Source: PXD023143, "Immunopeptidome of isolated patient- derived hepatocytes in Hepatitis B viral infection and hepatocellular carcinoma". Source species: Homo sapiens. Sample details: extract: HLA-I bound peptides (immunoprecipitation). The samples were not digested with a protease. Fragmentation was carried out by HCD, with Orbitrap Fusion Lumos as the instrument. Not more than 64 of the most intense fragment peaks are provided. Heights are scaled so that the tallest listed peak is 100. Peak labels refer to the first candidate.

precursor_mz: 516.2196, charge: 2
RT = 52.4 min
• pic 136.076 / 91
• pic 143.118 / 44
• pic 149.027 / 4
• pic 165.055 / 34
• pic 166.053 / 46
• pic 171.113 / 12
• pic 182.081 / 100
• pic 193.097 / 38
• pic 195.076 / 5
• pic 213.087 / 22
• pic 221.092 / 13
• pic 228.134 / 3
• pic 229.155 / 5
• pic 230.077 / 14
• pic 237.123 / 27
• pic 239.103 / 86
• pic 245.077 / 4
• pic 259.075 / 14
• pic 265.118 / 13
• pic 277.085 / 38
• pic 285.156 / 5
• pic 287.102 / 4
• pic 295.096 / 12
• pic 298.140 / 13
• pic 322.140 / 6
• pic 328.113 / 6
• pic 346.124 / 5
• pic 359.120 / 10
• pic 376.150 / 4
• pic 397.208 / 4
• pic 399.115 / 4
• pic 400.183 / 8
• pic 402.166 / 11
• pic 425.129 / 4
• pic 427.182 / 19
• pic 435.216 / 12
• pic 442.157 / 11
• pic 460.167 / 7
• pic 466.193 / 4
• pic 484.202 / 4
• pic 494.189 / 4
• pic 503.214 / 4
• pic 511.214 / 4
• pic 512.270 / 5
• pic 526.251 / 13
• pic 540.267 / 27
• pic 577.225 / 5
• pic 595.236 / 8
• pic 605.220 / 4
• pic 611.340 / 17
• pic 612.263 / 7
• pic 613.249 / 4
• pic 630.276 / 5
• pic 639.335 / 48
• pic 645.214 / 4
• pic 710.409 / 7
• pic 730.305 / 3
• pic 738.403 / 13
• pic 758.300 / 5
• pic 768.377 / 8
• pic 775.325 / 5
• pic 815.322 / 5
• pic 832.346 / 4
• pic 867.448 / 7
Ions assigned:
- 182.081: y1+ +Y
- 239.103: y2+ +G
- 402.166: y3+ +Y
- 503.214: y4+ +T
- 171.113: b2+ +GL
- 285.156: b3+ +N
- 400.183: b4+ +D
- 630.276: b6+ +ET
- 221.092: y2-H2O+
- 511.214: b5-H2O+
- 612.263: b6-H2O+
- 613.249: b6-NH3+
- 775.325: b7-H2O+
- 832.346: b8-H2O+
- 143.118: a2+
- 322.140: int TYG
- 328.113: int DET-H2O
- 346.124: int DET
- 359.120: int NDE
- 460.167: int NDET
- 136.076: imm. Y
Top hit: GLNDETYGY
Assignment confidence: firm, 99%
Molecular formula: C45H62N10O18
Calculated mass: 1030.4244 Da
Mass error: +0.3 ppm
Intensity explained: 45%
Bond coverage: 7 of 8
Protein's organism: Homo sapiens
Observed mass: 1030.425 Da